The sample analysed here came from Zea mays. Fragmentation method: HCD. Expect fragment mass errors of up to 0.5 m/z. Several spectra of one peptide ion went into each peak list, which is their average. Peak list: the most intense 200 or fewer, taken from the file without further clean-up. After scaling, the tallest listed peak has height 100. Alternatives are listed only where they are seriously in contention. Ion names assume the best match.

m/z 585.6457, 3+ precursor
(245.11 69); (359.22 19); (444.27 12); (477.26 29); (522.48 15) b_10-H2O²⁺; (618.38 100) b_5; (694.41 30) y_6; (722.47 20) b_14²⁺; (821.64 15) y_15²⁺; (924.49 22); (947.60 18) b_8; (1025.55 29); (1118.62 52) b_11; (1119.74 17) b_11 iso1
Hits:
- IPFLFLTN(+0.98)GGGVPEHR: 90%
PTMs: deamidation on N8 | Theoretical neutral mass: 1753.9152 Da | Explained intensity: 60% | Bond coverage: 6 of 15